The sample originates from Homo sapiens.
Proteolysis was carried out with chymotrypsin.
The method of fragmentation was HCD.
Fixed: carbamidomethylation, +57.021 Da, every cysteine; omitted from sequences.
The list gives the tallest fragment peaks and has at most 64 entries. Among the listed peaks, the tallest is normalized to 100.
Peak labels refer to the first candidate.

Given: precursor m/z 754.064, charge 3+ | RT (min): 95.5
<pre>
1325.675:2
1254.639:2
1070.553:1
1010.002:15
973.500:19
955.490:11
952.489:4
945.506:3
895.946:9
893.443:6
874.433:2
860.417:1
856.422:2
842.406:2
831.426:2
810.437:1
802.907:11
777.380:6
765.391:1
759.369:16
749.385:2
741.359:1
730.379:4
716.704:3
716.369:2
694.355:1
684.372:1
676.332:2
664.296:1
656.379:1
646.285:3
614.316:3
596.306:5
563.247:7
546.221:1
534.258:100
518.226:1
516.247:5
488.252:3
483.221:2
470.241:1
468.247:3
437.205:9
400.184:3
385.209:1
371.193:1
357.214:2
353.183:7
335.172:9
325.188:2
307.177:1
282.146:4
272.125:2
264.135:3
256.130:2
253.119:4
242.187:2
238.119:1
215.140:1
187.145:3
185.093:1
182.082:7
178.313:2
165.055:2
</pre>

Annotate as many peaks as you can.
1010.002	y16^2
802.907	y13^2
895.946	y14^2
182.082	y1
893.443	y7
952.489	y15^2
716.704	y17^3 iso1
357.214	b3
242.187	b2
716.369	y17^3
765.391	y6
694.355	y5
684.372	b11^2
656.379	b5

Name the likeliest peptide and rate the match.
LKDIWPTRDEIQAVERQY
Confidence: 0.99